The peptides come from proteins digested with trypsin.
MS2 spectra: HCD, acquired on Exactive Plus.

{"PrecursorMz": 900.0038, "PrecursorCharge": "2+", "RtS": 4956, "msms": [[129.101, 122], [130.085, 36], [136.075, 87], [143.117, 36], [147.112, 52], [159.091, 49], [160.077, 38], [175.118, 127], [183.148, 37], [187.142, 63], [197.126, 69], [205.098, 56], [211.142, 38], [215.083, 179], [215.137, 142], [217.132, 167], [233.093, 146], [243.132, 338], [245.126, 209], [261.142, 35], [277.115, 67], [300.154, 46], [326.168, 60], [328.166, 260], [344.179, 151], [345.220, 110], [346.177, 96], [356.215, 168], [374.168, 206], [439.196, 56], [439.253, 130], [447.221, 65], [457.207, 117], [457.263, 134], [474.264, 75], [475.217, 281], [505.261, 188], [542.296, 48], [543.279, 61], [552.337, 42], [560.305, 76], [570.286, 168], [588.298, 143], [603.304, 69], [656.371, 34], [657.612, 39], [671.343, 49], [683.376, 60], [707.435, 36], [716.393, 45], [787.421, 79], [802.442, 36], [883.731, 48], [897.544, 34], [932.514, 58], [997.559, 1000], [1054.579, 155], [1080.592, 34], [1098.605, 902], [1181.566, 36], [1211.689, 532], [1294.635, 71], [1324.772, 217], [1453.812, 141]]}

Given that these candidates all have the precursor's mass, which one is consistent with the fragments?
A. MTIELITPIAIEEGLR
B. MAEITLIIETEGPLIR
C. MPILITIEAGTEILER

The answer is A.

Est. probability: 0.99
Ion assignments: 175.118: y1+, 183.148: int. PI-CO, 187.142: int. TI-CO, 197.126: int. TI-H2O, 205.098: a2+, 211.142: int. PI, 215.083: b2-H2O+, 215.137: int. TI, 233.093: b2+, 243.132: int. IE, 300.154: int. EGL, 326.168: int. TIE-H2O, 328.166: b3-H2O+, 344.179: int. TIE, 345.220: y3+, 346.177: b3+, 356.215: int. IEL, 447.221: a4+, 457.207: b4-H2O+, 457.263: int. TIEL, 474.264: y4+, 475.217: b4+, 560.305: a5+, 570.286: b5-H2O+, 588.298: b5+, 603.304: y5+, 683.376: b6-H2O+, 716.393: y6+, 787.421: y7+, 997.559: y9+, 1080.592: y10-H2O+, 1098.605: y10+, 1211.689: y11+, 1324.772: y12+, 1453.812: y13+